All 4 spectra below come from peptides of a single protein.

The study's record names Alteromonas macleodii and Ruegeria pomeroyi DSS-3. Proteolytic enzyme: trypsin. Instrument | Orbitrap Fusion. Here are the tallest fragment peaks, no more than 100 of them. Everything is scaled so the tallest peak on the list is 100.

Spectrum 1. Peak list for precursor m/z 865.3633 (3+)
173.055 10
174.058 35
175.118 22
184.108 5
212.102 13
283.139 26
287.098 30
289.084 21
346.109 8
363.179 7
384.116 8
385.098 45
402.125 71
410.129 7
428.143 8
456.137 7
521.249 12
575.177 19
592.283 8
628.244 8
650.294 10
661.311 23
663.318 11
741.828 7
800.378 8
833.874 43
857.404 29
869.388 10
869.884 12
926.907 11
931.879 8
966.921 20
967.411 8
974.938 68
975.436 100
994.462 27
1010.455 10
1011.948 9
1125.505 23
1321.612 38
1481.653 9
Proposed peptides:
1. [+42.0106]-MDGNDAPNAGQC[+57.0215]PVMHGHAAGTGMR [0.99]
Assigned peaks:
175.118	y1 +R
363.179	y3 +GM
521.249	y5 +GT
592.283	y6 +A
663.318	y7 +A
800.378	y8 +H
857.404	y9 +G
994.462	y10 +H
1125.505	y11 +M
1321.612	y13 +PV
661.311	y13 2+
1481.653	y14 +C[+57.0215]
833.874	y16 2+ +GQ
869.388	y17 2+ +A
974.938	y19 2+ +PN
1010.455	y20 2+ +A
174.058	b1 +[+42.0106]-M
289.084	b2 +D
346.109	b3 +G
575.177	b5 +ND
173.055	int. DG
184.108	int. PN-CO
212.102	int. PN
283.139	int. APN
287.098	int. DGN
402.125	int. DGND
869.884	y17 2+ M+1
975.436	y19 2+ M+1

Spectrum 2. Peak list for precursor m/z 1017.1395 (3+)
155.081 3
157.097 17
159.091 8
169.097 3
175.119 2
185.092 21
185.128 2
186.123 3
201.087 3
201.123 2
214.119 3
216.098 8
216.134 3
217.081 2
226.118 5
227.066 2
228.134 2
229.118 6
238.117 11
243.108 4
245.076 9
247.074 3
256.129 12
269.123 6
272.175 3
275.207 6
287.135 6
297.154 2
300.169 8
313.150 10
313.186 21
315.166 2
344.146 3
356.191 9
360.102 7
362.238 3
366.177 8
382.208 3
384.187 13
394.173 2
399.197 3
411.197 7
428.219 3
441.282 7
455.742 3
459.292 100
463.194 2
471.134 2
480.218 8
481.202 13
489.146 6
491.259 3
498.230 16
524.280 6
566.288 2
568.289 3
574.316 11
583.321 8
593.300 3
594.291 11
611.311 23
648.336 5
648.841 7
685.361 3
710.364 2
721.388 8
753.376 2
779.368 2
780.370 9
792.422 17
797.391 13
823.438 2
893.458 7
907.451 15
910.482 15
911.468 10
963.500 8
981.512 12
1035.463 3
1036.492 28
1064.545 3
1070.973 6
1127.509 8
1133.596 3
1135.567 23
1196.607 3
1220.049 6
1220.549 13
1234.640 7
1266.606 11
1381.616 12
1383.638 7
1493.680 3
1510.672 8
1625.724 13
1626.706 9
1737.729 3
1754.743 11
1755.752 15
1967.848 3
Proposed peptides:
1. SPAGANIWLATNVEDEDMVEDAFDPSKK [0.95]
Assigned peaks:
275.207	y2 +KK
362.238	y3 +S
459.292	y4 +P
574.316	y5 +D
721.388	y6 +F
792.422	y7 +A
907.451	y8 +D
1036.492	y9 +E
1135.567	y10 +V
568.289	y10 2+
1266.606	y11 +M
1381.616	y12 +D
1510.672	y13 +E
1754.743	y15 +ED
1967.848	y17 +NV
1220.049	y21 2+
185.092	b2 +SP
256.129	b3 +A
313.150	b4 +G
384.187	b5 +A
498.230	b6 +N
611.311	b7 +I
797.391	b8 +W
910.482	b9 +L
981.512	b10 +A
1196.607	b12 +TN
441.282	y4-H2O
1737.729	y15-NH3
238.117	b3-H2O
366.177	b5-H2O
480.218	b6-H2O
481.202	b6-NH3
593.300	b7-H2O
594.291	b7-NH3
780.370	b8-NH3
893.458	b9-NH3
963.500	b10-H2O
1064.545	b11-H2O
157.097	a2
228.134	a3
356.191	a5
583.321	a7
169.097	int. PA
185.128	int. LA
186.123	int. NV-CO
201.123	int. VE-CO
214.119	int. NV
216.098	int. TN
216.134	int. SK
217.081	int. ED-CO
226.118	int. PAG
227.066	int. ED-H2O
229.118	int. VE
243.108	int. GAN
245.076	int. ED
247.074	int. DM
269.123	int. ATN-H2O
272.175	int. IW-CO
287.135	int. ATN
297.154	int. PAGA
300.169	int. IW
313.186	int. PSK
315.166	int. TNV
344.146	int. VED
360.102	int. DED
411.197	int. PAGAN
489.146	int. EDED
524.280	int. PAGANI
159.091	W immonium
1220.549	y21 2+ M+1
1755.752	y15 M+1

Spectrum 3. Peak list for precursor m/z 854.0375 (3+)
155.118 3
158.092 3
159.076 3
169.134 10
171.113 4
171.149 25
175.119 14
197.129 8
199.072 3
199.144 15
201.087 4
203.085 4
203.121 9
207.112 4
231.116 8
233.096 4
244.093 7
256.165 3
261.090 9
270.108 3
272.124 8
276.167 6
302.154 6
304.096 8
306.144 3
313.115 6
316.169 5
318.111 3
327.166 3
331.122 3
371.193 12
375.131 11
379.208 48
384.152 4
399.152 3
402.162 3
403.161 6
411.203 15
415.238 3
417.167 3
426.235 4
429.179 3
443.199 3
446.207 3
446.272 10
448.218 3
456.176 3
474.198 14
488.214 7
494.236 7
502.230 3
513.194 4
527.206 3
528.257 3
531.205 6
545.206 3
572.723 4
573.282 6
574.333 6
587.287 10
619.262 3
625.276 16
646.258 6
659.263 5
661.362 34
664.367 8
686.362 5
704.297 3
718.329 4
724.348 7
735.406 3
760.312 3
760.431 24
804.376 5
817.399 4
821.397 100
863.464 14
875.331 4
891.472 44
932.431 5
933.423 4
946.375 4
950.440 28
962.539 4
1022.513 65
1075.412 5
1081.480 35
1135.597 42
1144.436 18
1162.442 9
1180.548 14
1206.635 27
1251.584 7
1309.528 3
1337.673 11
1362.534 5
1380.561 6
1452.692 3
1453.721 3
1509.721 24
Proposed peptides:
1. GDASAEQTDAESFAVMEPVMDGFR [0.99]
Assigned peaks:
175.119	y1 +R
379.208	y3 +GF
494.236	y4 +D
625.276	y5 +M
724.348	y6 +V
821.397	y7 +P
411.203	y7 2+
950.440	y8 +E
1081.480	y9 +M
1180.548	y10 +V
1251.584	y11 +A
244.093	b3 +GDA
331.122	b4 +S
402.162	b5 +A
531.205	b6 +E
659.263	b7 +Q
760.312	b8 +T
875.331	b9 +D
946.375	b10 +A
1075.412	b11 +E
1162.442	b12 +S
1309.528	b13 +F
1380.561	b14 +A
158.092	y1-NH3
804.376	y7-NH3
932.431	y8-H2O
313.115	b4-H2O
384.152	b5-H2O
513.194	b6-H2O
1144.436	b12-H2O
1362.534	b14-H2O
302.154	int. AVM
304.096	int. MDG
306.144	int. SFA
403.161	int. VMDG
443.199	int. PVMD
Likely co-fragmented peptide: VVGDMALMMVSQGLTR [z=2] - b2 199.144, b3 256.165, y2 276.167, b4 371.193, y4 446.272, b5 502.230, y5 574.333, y6 661.362, y7 760.431, b8 817.399, y8 891.472, y9 1022.513, y10 1135.597, y11 1206.635, y12 1337.673, y13 1452.692, y14 1509.721

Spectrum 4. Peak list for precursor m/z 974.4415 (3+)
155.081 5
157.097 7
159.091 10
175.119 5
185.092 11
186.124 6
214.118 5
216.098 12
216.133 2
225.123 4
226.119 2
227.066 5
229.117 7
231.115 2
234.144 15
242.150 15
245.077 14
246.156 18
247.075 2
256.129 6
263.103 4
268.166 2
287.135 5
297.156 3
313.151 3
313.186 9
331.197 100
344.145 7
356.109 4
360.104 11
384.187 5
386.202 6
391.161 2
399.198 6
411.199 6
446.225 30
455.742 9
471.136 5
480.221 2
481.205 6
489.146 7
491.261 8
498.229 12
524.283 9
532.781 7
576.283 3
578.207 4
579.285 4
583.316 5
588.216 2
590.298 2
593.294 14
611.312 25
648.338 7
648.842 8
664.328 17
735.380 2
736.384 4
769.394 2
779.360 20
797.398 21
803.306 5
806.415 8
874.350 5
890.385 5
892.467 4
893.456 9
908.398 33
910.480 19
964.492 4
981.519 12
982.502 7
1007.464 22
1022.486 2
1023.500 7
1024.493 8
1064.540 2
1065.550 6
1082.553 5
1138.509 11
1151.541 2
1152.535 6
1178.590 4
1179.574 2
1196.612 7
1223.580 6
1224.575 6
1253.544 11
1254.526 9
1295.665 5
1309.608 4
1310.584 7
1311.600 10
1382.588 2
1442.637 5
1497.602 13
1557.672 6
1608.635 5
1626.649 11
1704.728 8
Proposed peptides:
1. SPAGANIWLATNVEDEDMVEDAFDPSK [0.99]
Assigned peaks:
234.144	y2 +SK
331.197	y3 +P
446.225	y4 +D
593.294	y5 +F
297.156	y5 2+
664.328	y6 +A
779.360	y7 +D
908.398	y8 +E
1007.464	y9 +V
1138.509	y10 +M
1253.544	y11 +D
1382.588	y12 +E
1497.602	y13 +D
1626.649	y14 +E
185.092	b2 +SP
256.129	b3 +A
313.151	b4 +G
384.187	b5 +A
498.229	b6 +N
611.312	b7 +I
797.398	b8 +W
910.480	b9 +L
981.519	b10 +A
1082.553	b11 +T
1196.612	b12 +N
1295.665	b13 +V
216.133	y2-H2O
313.186	y3-H2O
890.385	y8-H2O
1608.635	y14-H2O
480.221	b6-H2O
481.205	b6-NH3
892.467	b9-H2O
893.456	b9-NH3
964.492	b10-NH3
1064.540	b11-H2O
1065.550	b11-NH3
1178.590	b12-H2O
1179.574	b12-NH3
157.097	a2
583.316	a7
769.394	a8
186.124	int. NV-CO
214.118	int. NV
216.098	int. TN
226.119	int. PAG
227.066	int. ED-H2O
229.117	int. VE
231.115	int. MV
245.077	int. ED
247.075	int. DM
263.103	int. FD
287.135	int. ATN
344.145	int. VED
360.104	int. DED
386.202	int. ATNV
411.199	int. PAGAN
489.146	int. EDED
524.283	int. PAGANI
159.091	W immonium

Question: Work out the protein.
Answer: Catalase-peroxidase (katG, Q5LLG6, Ruegeria pomeroyi).

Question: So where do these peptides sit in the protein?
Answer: MDGNDAPNAGQCPVMHGHAAGTGMR (1-25), SPAGANIWLATNVEDEDMVEDAFDPSK (343-369), SPAGANIWLATNVEDEDMVEDAFDPSKK (343-370), GDASAEQTDAESFAVMEPVMDGFR (564-587).

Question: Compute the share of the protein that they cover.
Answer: They cover 11% of the protein, 77 of its 731 residues.